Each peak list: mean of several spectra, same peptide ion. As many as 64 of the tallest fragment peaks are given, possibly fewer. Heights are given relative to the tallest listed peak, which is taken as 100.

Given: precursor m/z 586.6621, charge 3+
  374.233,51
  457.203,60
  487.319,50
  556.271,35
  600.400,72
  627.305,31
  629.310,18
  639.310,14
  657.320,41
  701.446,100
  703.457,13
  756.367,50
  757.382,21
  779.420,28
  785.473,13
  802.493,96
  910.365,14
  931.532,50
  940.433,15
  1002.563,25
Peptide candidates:
1) LSPLMDVAETTLLLNK - 99%
Mods: none
Calculated monoisotopic mass: 1756.9645 Da
Share of listed intensity explained: 84%
Bond coverage: 9 of 15
Labelled peaks: 374.233 y_3, 487.319 y_4, 600.400 y_5, 701.446 y_6, 802.493 y_7, 931.532 y_8, 1002.563 y_9, 779.420 y_14^2+, 657.320 b_6, 785.473 y_7-NH3, 639.310 b_6-H2O, 457.203 internal PLMD, 556.271 internal PLMDV, 627.305 internal PLMDVA

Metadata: Sample species: Zea mays. Dissociation method: CID.